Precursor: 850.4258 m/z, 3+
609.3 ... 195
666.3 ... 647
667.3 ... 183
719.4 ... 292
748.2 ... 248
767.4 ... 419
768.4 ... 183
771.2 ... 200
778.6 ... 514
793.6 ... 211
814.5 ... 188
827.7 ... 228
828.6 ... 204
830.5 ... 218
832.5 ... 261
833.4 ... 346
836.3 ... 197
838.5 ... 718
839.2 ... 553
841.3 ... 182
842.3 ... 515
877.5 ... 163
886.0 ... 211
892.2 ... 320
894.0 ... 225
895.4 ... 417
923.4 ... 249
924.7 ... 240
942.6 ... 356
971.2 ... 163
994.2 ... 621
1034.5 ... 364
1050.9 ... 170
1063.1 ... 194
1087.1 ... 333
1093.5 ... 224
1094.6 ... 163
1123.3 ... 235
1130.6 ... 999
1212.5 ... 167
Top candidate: IC(cam)KENEVVLLIDEVQTGC(cam)GSTGK (confidence 0.90)
Formula: C106H181N29O39S2
Theoretical neutral mass: 2548.2513 Da
Precursor error: +1.7 ppm
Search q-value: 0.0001
Neutral mass: 2548.256 Da
Stretches of unproven order: I1-V7, V8-E13, G19-K23
Peaks accounted for: 609.3 is y6 | 666.3 is y7 | 667.3 is y7 iso1 | 767.4 is y8 | 768.4 is y8 iso1 | 778.6 is b13++ | 839.2 is y16++ | 892.2 is b15++ | 895.4 is y9 | 942.6 is b16++ | 971.2 is b17++ | 994.2 is y10 | 1050.9 is b18++ | 1123.3 is b20++ or y11

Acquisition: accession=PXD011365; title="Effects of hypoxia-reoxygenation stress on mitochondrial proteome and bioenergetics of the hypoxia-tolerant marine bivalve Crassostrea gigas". The sample was sourced from Magallana gigas. Recorded for this sample: material: gill mitochondria; extract: phosphoprotein-enriched mitochondrial proteins. For digestion, trypsin was used. The fragment scans are low resolution (about ±0.5 m/z).